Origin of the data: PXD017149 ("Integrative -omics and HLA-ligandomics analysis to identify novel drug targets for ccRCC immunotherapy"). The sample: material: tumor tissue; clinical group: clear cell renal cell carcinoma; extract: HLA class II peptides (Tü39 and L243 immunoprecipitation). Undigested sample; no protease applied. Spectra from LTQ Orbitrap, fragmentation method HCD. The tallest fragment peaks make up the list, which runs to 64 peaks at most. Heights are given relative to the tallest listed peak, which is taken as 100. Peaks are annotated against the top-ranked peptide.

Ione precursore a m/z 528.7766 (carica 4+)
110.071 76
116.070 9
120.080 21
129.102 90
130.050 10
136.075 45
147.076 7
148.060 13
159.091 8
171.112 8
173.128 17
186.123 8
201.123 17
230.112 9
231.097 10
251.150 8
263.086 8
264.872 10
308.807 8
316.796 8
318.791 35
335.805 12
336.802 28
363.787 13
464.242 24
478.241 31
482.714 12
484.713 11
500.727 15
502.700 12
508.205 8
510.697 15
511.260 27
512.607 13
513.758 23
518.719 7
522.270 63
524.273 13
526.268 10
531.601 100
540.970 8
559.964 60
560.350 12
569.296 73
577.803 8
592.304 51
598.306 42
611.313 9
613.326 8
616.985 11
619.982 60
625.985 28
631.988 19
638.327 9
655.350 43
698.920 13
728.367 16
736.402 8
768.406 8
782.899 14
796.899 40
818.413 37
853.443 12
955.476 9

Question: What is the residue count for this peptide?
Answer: It contains 20 residues.

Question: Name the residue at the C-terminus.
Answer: Serine, i.e. S.

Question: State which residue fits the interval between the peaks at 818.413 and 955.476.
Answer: The difference is 137.063, which corresponds to histidine (H), residue mass 137.059.

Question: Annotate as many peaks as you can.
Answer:
ion	m/z
imm H	110.071
imm Y	136.075
y2-H2O	201.123
int TE	231.097
int HL	251.150
b9 2+	478.241
b10 2+	513.758
parent-H2O 4+	524.273
b15 3+	531.601
b16 3+	569.296
b11 2+	577.803
b17 3+	598.306
b12 2+	613.326
b18 3+	631.988
b7-NH3	638.327
b7	655.350
b14 2+	728.367
b15 2+	796.899
b8	818.413
b16 2+	853.443
b9	955.476

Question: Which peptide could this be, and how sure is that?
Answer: GGARLAEYHAKATEHLSTLS, high, 99%

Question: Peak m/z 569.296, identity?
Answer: m/z 569.296 is labelled b16 3+, which refers to the first 16 residues (GGARLAEYHAKATEHL), charge 3+.